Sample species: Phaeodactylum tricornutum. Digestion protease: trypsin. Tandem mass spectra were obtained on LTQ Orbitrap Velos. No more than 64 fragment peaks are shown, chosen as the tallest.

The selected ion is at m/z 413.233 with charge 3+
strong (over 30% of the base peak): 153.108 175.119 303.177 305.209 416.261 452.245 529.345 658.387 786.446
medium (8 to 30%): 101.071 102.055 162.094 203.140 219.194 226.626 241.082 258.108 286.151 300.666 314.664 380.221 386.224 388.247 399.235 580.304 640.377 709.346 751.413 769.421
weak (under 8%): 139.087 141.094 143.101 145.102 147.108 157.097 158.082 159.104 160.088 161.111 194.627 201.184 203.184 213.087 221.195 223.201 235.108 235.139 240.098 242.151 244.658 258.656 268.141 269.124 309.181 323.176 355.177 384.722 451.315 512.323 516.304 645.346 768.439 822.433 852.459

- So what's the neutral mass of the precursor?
  (m/z − 1.00728) × 3 = 1236.677 Da.

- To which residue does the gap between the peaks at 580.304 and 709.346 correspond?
  Taking the difference yields 129.042, in agreement with glutamate (E), residue mass 129.043.

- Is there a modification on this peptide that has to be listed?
  Yes, namely an iTRAQ 8-plex tag on the N-terminus and oxidation on M1.

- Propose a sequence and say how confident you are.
  [+304.2054]-M[+15.9949]QELLQR [almost certain, 99%]

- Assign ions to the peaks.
  m/z 175.119: y(1)
m/z 303.177: y(2)
m/z 416.261: y(3)
m/z 529.345: y(4)
m/z 658.387: y(5)
m/z 786.446: y(6)
m/z 452.245: b(1)
m/z 580.304: b(2)
m/z 709.346: b(3)
m/z 822.433: b(4)
m/z 286.151: y(2)-NH3
m/z 399.235: y(3)-NH3
m/z 512.323: y(4)-NH3
m/z 640.377: y(5)-H2O
m/z 768.439: y(6)-H2O
m/z 769.421: y(6)-NH3
m/z 384.722: y(6)-H2O^2+
m/z 516.304: b(2)-CH4SO
m/z 645.346: b(3)-CH4SO
m/z 240.098: int(QE-H2O)
m/z 242.151: int(LQ)
m/z 258.108: int(QE)
m/z 101.071: Q immonium
m/z 102.055: E immonium